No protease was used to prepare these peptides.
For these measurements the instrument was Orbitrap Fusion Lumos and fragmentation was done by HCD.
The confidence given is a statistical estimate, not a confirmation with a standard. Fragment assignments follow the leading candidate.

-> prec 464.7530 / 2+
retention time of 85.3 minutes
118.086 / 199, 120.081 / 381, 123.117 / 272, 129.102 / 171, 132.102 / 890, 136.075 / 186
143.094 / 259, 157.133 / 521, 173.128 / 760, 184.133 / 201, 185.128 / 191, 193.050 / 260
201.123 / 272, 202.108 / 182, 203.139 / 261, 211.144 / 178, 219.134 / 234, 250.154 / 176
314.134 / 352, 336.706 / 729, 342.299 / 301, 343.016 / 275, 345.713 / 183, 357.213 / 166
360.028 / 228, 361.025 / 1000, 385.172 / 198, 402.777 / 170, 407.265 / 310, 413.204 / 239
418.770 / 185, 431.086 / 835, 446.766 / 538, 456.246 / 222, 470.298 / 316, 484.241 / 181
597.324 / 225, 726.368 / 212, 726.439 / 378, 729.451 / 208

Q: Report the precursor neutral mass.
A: 927.491 Da, which is the difference m/z − 1.00728 multiplied by 2.

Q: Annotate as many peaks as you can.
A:
* 132.102 = y1+
* 203.139 = y2+
* 385.172 = b4+
* 484.241 = b5+
* 597.324 = b6+
* 726.368 = b7+
* 185.128 = y2-H2O+
* 456.246 = a5+

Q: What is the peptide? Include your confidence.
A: APTDVLEAL, 0.98

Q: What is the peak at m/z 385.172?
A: m/z 385.172, ion b4+, the first 4 residues (APTD), charge 1+.

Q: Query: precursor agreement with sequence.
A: The mass error is +0.1 ppm, as the calculated m/z is 464.7529.

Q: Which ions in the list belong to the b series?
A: b4, b5, b6 and b7.